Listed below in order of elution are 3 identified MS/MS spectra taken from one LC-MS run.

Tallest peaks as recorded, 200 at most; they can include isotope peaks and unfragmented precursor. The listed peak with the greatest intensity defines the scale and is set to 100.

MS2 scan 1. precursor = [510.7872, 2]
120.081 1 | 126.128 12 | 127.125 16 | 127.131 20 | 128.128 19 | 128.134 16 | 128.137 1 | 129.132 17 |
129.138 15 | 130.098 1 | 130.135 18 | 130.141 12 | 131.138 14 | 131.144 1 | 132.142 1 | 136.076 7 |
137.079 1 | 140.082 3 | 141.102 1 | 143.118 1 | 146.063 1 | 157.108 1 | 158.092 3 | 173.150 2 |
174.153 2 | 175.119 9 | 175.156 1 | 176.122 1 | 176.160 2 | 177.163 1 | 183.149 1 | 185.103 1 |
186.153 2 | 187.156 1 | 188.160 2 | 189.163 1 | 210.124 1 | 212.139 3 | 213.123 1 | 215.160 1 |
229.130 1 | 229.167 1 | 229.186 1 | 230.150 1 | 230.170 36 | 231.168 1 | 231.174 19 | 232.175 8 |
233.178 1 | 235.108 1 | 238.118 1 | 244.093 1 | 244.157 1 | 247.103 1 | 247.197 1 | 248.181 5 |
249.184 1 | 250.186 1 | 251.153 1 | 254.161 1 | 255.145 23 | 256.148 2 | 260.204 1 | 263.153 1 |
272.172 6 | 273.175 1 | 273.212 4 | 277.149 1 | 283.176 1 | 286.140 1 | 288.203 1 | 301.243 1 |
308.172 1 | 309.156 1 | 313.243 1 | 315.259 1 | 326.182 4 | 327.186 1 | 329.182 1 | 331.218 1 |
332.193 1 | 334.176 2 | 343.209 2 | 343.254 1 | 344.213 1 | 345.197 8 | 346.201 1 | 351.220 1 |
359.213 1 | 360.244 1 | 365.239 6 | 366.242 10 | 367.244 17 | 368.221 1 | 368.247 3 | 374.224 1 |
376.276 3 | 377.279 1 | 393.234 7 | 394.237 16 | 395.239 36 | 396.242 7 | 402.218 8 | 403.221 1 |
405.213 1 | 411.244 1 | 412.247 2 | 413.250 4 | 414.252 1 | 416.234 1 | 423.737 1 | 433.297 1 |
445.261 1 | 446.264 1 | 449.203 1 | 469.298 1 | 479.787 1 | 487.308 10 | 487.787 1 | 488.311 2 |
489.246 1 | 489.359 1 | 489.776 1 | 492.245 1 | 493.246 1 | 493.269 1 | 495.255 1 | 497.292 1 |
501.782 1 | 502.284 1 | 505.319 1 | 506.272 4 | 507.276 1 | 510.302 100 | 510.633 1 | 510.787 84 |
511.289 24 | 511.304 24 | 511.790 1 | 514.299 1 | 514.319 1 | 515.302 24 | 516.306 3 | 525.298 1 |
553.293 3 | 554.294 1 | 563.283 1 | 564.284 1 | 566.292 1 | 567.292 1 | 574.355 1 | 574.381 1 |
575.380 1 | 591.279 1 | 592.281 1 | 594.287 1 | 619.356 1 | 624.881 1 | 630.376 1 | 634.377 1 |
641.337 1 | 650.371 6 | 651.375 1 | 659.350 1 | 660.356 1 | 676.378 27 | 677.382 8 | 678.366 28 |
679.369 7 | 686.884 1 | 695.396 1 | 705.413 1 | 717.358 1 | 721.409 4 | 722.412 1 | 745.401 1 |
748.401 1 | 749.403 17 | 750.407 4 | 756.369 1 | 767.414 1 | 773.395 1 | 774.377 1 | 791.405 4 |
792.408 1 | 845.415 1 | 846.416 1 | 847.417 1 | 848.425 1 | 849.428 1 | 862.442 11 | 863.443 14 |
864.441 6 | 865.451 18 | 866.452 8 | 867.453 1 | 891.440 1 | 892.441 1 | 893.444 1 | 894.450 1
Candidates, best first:
1) [+229.1629]-DGIYAPR (secure, 99%)
Molecular formula: C43[13C]4H74N11[15N]O13 | Share of listed intensity explained: 57% | Cleavages seen: 6 of 6 | From protein: Reticulocalbin-3 (CG9112, Q7K1W8) | Neutral mass: 1019.560 Da | Order taken from the database: none
Labelled peaks: y1 = 175.119, y2 = 272.172, y3 = 343.209, y4 = 506.272, y5 = 619.356, y6 = 676.378, b1 = 345.197, b2 = 402.218, b3 = 515.302, b4 = 678.366, b5 = 749.403, y1-H2O = 157.108, y1-NH3 = 158.092, y2-H2O = 254.161, y2-NH3 = 255.145, y3-NH3 = 326.182, y4-NH3 = 489.246, y6-NH3 = 659.350, b3-H2O = 497.292, b4-H2O = 660.356, a2 = 374.224, a3 = 487.308, a4 = 650.371, a5 = 721.409, precursor-H2O++ = 501.782, precursor++ = 510.787, internal-YA = 235.108, internal-GIY = 334.176, internal-GIYA = 405.213, immonium Y = 136.076, whole tag = 230.170, reporter = 126.128, reporter = 127.125, reporter = 127.131, reporter = 128.128, reporter = 128.134, reporter = 128.137, reporter = 129.132, reporter = 129.138, reporter = 130.135, reporter = 130.141, reporter = 131.138, reporter = 131.144, reporter isotope = 132.142, immonium Y isotope = 137.079, y1 isotope = 176.122, y2-NH3 isotope = 256.148, y2 isotope = 273.175, y3-NH3 isotope = 327.186, y3 isotope = 344.213, b1 isotope = 346.201, b2 isotope = 403.221, a3 isotope = 488.311, precursor-H2O++ isotope = 502.284, y4 isotope = 507.276, precursor++ isotope = 511.289, precursor++ 2nd isotope = 511.790, b3 isotope = 516.306, a4 isotope = 651.375, y6 isotope = 677.382, b4 isotope = 679.369, a5 isotope = 722.412, b5 isotope = 750.407

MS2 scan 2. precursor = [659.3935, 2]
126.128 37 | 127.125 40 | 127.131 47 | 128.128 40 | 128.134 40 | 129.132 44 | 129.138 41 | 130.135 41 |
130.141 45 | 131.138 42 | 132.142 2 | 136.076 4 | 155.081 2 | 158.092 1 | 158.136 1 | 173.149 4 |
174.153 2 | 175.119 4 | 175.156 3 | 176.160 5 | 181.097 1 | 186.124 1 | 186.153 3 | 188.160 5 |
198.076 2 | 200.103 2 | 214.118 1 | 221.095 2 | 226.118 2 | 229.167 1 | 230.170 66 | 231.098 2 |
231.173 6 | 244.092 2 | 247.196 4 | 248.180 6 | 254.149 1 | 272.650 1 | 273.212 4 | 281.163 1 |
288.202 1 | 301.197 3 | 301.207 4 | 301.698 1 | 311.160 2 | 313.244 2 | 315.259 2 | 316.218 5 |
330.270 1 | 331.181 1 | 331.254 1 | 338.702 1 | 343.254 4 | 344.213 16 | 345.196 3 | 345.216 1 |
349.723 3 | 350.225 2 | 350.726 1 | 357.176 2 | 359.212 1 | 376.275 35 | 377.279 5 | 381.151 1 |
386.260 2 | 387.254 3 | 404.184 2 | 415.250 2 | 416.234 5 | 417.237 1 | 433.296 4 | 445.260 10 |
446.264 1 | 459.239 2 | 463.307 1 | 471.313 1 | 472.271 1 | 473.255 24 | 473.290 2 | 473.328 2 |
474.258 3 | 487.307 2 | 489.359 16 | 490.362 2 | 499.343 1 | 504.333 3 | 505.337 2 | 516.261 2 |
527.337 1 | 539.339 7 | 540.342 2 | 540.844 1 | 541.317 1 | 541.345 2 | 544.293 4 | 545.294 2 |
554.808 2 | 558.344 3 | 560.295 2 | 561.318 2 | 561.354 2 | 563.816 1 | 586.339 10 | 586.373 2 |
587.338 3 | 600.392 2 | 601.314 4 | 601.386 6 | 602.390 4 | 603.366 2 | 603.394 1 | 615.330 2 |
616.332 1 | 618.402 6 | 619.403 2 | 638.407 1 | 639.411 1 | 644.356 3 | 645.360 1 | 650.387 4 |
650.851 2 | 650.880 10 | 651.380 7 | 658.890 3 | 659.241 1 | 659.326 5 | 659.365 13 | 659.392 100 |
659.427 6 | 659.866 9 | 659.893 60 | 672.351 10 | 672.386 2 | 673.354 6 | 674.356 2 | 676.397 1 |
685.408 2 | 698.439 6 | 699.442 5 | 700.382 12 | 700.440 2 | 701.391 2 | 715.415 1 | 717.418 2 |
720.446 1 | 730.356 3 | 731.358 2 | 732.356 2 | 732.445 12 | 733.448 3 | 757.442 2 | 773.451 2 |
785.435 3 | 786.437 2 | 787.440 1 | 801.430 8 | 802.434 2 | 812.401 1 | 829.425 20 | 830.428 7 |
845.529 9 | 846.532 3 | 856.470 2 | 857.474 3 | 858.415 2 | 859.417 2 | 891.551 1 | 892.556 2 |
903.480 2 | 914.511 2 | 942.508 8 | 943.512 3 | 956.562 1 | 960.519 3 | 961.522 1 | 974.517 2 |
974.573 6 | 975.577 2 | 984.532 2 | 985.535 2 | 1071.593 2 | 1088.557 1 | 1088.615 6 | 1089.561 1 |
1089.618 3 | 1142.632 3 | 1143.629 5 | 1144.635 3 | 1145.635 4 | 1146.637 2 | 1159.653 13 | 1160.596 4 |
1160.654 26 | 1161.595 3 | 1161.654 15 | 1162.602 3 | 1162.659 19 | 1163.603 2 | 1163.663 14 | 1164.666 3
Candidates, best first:
1) [+229.1629]-NELNELK[+229.1629] (secure, 99%)
Molecular formula: C52[13C]8H102N12[15N]2O18 | Share of listed intensity explained: 67% | Cleavages seen: 6 of 6 | Neutral mass: 1316.772 Da | Order taken from the database: none
Labelled peaks: y1 = 376.275, y2 = 489.359, y3 = 618.402, y4 = 732.445, y5 = 845.529, y6 = 974.573, b1 = 344.213, b2 = 473.255, b3 = 586.339, b4 = 700.382, b5 = 829.425, b6 = 942.508, y3-H2O = 600.392, y4-NH3 = 715.415, y6-H2O = 956.562, b5-NH3 = 812.401, a1 = 316.218, a2 = 445.260, a3 = 558.344, a4 = 672.386, a5 = 801.430, a6 = 914.511, precursor-H2O++ = 650.387, precursor-NH3++ = 650.880, precursor++ = 659.392, internal-ELN = 357.176, whole tag = 230.170, reporter = 126.128, reporter = 127.125, reporter = 127.131, reporter = 128.128, reporter = 128.134, reporter = 129.132, reporter = 129.138, reporter = 130.135, reporter = 130.141, reporter = 131.138, reporter isotope = 132.142, whole tag isotope = 231.173, b1 isotope = 345.216, y1 isotope = 377.279, a2 isotope = 446.264, b2 isotope = 474.258, y2 isotope = 490.362, b3 isotope = 587.338, y3 isotope = 619.403, precursor-NH3++ isotope = 651.380, precursor++ isotope = 659.893, b4 isotope = 701.391, y4 isotope = 733.448, a5 isotope = 802.434, b5 isotope = 830.428, y5 isotope = 846.532, b6 isotope = 943.512, y6 isotope = 975.577
Another precursor seems to contribute: [+229.1629]-GGDGVDQPQPGVVYK[+229.1629], charge 3, m/z 658.70; its peaks: b3 = 459.239, b4 = 516.261, y2 = 539.339, b5 = 615.330, y3 = 638.407, b6 = 730.356, b7 = 858.415, y6 = 891.551

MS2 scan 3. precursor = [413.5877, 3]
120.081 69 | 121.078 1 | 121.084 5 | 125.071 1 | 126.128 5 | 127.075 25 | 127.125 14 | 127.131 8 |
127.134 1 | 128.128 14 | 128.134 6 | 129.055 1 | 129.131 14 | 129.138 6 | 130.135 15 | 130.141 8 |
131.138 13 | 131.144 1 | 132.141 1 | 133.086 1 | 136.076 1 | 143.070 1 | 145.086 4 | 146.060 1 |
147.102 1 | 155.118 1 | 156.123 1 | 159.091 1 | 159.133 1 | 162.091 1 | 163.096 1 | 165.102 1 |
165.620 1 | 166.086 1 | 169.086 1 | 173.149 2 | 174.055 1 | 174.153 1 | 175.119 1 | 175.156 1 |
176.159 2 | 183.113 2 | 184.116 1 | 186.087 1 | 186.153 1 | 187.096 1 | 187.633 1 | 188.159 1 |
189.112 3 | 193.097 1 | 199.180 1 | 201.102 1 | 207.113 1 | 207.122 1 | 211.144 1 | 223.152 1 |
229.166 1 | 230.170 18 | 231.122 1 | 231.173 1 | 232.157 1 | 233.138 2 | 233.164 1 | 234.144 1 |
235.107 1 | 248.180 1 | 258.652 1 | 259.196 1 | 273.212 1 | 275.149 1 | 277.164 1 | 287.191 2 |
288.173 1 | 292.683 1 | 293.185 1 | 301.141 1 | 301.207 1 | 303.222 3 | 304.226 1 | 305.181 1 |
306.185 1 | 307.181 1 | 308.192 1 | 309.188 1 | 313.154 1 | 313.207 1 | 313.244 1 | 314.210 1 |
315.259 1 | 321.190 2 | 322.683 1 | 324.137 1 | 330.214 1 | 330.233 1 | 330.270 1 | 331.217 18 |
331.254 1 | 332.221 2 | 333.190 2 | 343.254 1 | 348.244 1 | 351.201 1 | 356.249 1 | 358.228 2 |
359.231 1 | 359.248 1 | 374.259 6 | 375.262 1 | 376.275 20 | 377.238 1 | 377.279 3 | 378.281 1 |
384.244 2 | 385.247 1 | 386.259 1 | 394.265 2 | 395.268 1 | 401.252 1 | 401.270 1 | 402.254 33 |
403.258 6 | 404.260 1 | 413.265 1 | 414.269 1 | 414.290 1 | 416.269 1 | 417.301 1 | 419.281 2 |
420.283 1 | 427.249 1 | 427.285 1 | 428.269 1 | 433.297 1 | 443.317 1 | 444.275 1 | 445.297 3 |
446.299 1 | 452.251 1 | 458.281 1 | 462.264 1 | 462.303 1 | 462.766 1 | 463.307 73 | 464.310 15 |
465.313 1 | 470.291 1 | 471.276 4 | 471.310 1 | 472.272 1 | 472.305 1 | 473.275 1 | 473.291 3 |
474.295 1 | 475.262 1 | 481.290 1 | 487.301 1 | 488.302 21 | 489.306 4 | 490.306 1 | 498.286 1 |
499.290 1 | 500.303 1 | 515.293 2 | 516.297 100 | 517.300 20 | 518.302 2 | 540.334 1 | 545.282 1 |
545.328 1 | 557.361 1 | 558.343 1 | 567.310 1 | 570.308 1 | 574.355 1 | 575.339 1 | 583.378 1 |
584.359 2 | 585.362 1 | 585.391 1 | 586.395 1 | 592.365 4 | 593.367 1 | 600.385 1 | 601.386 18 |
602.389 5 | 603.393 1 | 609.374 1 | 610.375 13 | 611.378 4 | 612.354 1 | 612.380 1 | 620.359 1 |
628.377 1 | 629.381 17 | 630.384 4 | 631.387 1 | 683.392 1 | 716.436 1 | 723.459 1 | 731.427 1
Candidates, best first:
1) [+229.1629]-TANLFSK[+229.1629] (secure, 99%)
Molecular formula: C51[13C]8H97N11[15N]2O15 | Share of listed intensity explained: 85% | Cleavages seen: 6 of 6 | Neutral mass: 1237.741 Da | Order taken from the database: none
Labelled peaks: y1 = 376.275, y2 = 463.307, y2++ = 232.157, y3 = 610.375, y4 = 723.459, b1 = 331.217, b2 = 402.254, b3 = 516.297, b4 = 629.381, y1-NH3 = 359.248, y2-H2O = 445.297, y2-H2O++ = 223.152, y3-H2O = 592.365, b2-H2O = 384.244, b3-H2O = 498.286, b4-NH3 = 612.354, a1 = 303.222, a2 = 374.259, a3 = 488.302, a4 = 601.386, internal-AN = 186.087, internal-FS-CO = 207.113, internal-FS = 235.107, immonium F = 120.081, whole tag = 230.170, reporter = 126.128, reporter = 127.125, reporter = 127.131, reporter = 127.134, reporter = 128.128, reporter = 128.134, reporter = 129.131, reporter = 129.138, reporter = 130.135, reporter = 130.141, reporter = 131.138, reporter = 131.144, immonium F isotope = 121.084, reporter isotope = 132.141, whole tag isotope = 231.173, a1 isotope = 304.226, b1 isotope = 332.221, a2 isotope = 375.262, y1 isotope = 377.279, y1 2nd isotope = 378.281, b2-H2O isotope = 385.247, b2 isotope = 403.258, b2 2nd isotope = 404.260, y2-H2O isotope = 446.299, y2 isotope = 464.310, y2 2nd isotope = 465.313, a3 isotope = 489.306, a3 2nd isotope = 490.306, b3-H2O isotope = 499.290, b3 isotope = 517.300, b3 2nd isotope = 518.302, y3-H2O isotope = 593.367, a4 isotope = 602.389, a4 2nd isotope = 603.393, y3 isotope = 611.378, y3 2nd isotope = 612.380, b4 isotope = 630.384, b4 2nd isotope = 631.387

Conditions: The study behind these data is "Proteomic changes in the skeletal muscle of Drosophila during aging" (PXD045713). Sample from Drosophila melanogaster. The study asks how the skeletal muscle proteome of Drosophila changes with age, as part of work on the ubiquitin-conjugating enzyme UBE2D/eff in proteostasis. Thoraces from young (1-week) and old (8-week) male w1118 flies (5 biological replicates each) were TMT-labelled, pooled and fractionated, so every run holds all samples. The sample: run type: fraction series; strain: w1118; material: thorax (skeletal muscle), male; mixed conditions: age 1 week and 8 weeks; fraction: 9. The proteins underwent trypsin digestion. Setup: Orbitrap Fusion, HCD.